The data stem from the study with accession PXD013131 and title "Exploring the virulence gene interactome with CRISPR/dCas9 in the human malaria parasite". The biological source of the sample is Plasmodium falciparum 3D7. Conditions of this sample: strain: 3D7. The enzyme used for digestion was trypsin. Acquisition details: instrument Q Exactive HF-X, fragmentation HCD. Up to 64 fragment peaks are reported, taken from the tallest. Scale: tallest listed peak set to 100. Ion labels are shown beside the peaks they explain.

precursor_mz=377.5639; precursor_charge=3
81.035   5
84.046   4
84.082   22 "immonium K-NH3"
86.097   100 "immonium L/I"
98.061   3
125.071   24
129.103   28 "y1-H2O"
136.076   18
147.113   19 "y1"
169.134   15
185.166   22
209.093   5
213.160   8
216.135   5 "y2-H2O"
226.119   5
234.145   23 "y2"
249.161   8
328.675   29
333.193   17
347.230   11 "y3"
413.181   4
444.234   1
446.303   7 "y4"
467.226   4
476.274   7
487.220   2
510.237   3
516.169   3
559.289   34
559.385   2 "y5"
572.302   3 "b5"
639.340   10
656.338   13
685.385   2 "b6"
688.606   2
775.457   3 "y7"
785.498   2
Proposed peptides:
- INKDTLVISK | 99%
Mass error: -0.7 ppm; Intensity explained: 48%; Backbone bonds with an ion: 6 of 9; Protein: Transmembrane emp24 domain-containing protein, putative (PF3D7_1333300, Q8IDZ5); Measured neutral mass: 1129.670 Da